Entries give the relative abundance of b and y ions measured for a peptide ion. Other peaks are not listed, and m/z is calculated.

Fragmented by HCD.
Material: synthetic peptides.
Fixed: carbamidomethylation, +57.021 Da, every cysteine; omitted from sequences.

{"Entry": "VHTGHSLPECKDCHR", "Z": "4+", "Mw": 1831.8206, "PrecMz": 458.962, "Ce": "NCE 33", "mz_values": [175.119,236.608,237.135,239.115,266.635,294.121,310.151,312.178,338.182,358.169,367.824,438.184,472.209,480.215,502.705,532.263,532.905,551.232,587.235,607.774,619.295,651.290,715.330,875.361,1004.404,1101.456], "intensity_values": [24,4,26,4,23,2,25,8,2,4,16,31,31,3,13,11,6,100,39,6,7,4,16,24,12,9], "ion": ["y1","y3++","b2","y5+++","b5++","y4++","b6++","y2","b3","y5++","y8+++","y6++","y3","y11+++","y7++","b5","y13+++","y8++","y4","y9++","b6","y10++","y5","y6","y7","y8"]}

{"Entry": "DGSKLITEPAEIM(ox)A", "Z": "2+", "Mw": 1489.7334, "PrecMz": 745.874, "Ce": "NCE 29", "mz_values": [237.090,260.088,350.174,388.183,471.251,479.217,501.267,506.769,571.290,614.351,627.832,647.307,701.350,715.398,776.349,844.441,877.397,1012.531,1141.573,1254.658], "intensity_values": [100,2,37,9,9,4,20,10,20,41,5,57,2,13,4,61,4,15,54,18], "ion": ["y2","b3","y3","b4","b9++","y4","b5","b10++","b11++","b6","b12++","y6","b13++","b7","y7","b8","y8","b10","b11","b12"]}

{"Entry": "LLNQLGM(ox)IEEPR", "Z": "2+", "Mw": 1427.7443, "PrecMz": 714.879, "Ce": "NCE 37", "mz_values": [175.119,227.175,272.172,341.218,395.692,401.214,469.277,530.257,544.774,582.361,643.341,790.376,847.398,960.482,1088.541,1202.583], "intensity_values": [12,35,100,14,1,18,10,19,1,2,18,5,41,17,4,4], "ion": ["y1","b2","y2","b3","y6++","y3","b4","y4","y9++","b5","y5","y6","y7","y8","y9","y10"]}

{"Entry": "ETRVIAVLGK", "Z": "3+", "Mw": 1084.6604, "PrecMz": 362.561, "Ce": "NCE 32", "mz_values": [147.113,159.113,204.134,208.647,244.166,317.218,387.199,416.287,428.292,478.816,486.267,487.324,599.351,670.388,769.457], "intensity_values": [31,1,100,2,1,74,23,20,1,2,19,21,8,14,2], "ion": ["y1","y3++","y2","y4++","y5++","y3","b3","y4","y8++","y9++","b4","y5","b5","b6","b7"]}

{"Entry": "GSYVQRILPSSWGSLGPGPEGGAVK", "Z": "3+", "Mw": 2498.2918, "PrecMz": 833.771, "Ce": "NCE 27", "mz_values": [145.061,147.113,246.181,308.124,317.218,329.182,346.180,357.693,374.240,402.722,406.219,407.193,431.261,434.730,459.264,491.272,507.790,534.788,535.251,551.306,560.304,563.299,594.822,656.338,657.357,687.862,691.352,699.854,714.378,716.373,759.889,791.897,804.436,811.431,816.431,844.941,848.439,868.452,917.520,921.979,981.536,983.031,1014.573,1047.061,1063.537,1068.568,1096.595,1101.605,1125.590,1177.100,1178.126,1188.637,1311.669,1374.716,1398.701,1431.738,1485.733,1518.770,1582.786,1631.854,1688.875], "intensity_values": [1,5,3,2,1,2,1,1,2,1,30,2,9,17,1,3,2,1,1,1,1,1,2,3,12,3,5,1,12,7,10,19,11,84,4,8,2,100,79,1,12,1,1,3,1,9,2,6,18,1,1,12,3,5,2,3,2,4,3,4,6], "ion": ["b2","y1","y2","b3","y3","y7++","b6++","y8++","y4","b7++","y9++","b4","y5","y10++","b8++","y11++","b9++","y12++","b5","b10++","y6","y13++","b11++","y14++","y7","b12++","b6","y15++","y8","b13++","b14++","y17++","b7","y9","b15++","b16++","y18++","y10","b8","b18++","y11","y20++","b9","y21++","b21++","y12","y22++","b10","y13","b24++","y23++","b11","y14","b12","y15","b13","y16","b14","y17","b15","b16"]}

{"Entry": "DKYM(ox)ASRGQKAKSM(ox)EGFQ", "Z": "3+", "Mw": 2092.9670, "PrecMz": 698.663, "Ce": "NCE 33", "mz_values": [147.076,244.129,294.145,351.166,407.193,434.703,480.209,527.243,554.228,591.290,625.265,626.809,690.856,734.372,735.362,770.880,807.890,842.371,844.398,872.411,900.922,913.408,925.930,974.456], "intensity_values": [100,47,26,3,20,1,4,3,3,4,2,5,5,3,5,13,4,3,19,3,8,4,23,12], "ion": ["y1","b2","y2","y3","b3","b7++","y4","b9++","b4","b10++","b5","b11++","b12++","b13++","y13++","y14++","b14++","y7","y15++","b15++","b16++","y8","y16++","b17++"]}

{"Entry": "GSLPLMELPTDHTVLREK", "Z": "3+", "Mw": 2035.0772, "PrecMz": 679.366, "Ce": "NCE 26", "mz_values": [145.061,147.113,258.145,355.198,432.257,441.761,468.282,545.341,549.799,598.325,599.322,644.409,654.867,719.388,728.365,745.457,784.909,841.449,841.451,880.972,882.516,889.977,946.519,1098.590,1195.643,1308.727], "intensity_values": [1,1,2,3,1,3,2,1,1,13,4,1,10,17,1,2,40,19,19,5,5,100,2,1,7,1], "ion": ["b2","y1","b3","b4","y3","y7++","b5","y4","y9++","y10++","b6","y5","y11++","y12++","b7","y6","y13++","b8","y14++","b16++","y7","y15++","y16++","y9","y10","y11"]}

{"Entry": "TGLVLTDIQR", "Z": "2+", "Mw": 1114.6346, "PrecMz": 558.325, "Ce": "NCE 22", "mz_values": [159.076,175.119,272.160,303.178,371.229,373.214,416.262,422.748,479.290,484.313,507.801,531.289,585.361,632.336,700.388,745.420,813.472,844.489,941.530,957.573,1014.594], "intensity_values": [6,5,65,4,48,2,5,5,11,24,2,17,5,66,2,100,2,45,2,3,1], "ion": ["b2","y1","b3","y2","b4","y6++","y3","y7++","y8++","b5","y9++","y4","b6","y5","b7","y6","b8","y7","b9","y8","y9"]}

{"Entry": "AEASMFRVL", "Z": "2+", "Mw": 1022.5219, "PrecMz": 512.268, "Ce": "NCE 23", "mz_values": [132.102,201.087,231.170,272.124,333.194,359.156,376.710,387.271,397.187,412.228,446.721,476.750,490.197,534.340,637.265,665.380,752.412,793.366,823.449,892.435,952.492], "intensity_values": [3,75,3,20,2,7,2,9,5,8,3,3,3,34,1,25,51,6,100,5,2], "ion": ["y1","b2","y2","b3","y5++","b4","y6++","y3","b7++","y7++","b8++","y8++","b5","y4","b6","y5","y6","b7","y7","b8","y8"]}

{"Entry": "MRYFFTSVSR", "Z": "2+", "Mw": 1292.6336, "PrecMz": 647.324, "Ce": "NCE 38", "mz_values": [175.119,262.151,288.149,448.251,549.299,581.804,598.281,696.367,745.349,843.436,846.397,933.429,1006.499,1032.497,1119.529], "intensity_values": [100,11,24,13,26,9,9,51,14,45,6,20,75,11,7], "ion": ["y1","y2","b2","y4","y5","y9++","b4","y6","b5","y7","b6","b7","y8","b8","b9"]}

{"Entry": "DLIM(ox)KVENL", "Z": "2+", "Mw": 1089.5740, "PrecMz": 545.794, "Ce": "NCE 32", "mz_values": [132.102,229.118,246.145,342.202,423.225,431.739,488.281,489.238,602.351,617.333,716.401,749.386,845.444,862.470,959.487], "intensity_values": [34,100,18,22,5,28,17,15,34,22,22,70,30,31,13], "ion": ["y1","b2","y2","b3","b7++","y7++","y8++","b4","y5","b5","b6","y6","b7","y7","b8"]}

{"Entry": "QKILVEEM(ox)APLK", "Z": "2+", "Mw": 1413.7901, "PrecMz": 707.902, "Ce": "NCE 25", "mz_values": [147.113,257.161,260.197,357.250,370.245,428.287,483.329,582.397,643.873,704.365,833.407,932.476,1045.560,1158.644], "intensity_values": [36,23,34,18,63,6,18,8,6,29,86,82,100,93], "ion": ["y1","b2","y2","y3","b3","y4","b4","b5","y11++","y6","y7","y8","y9","y10"]}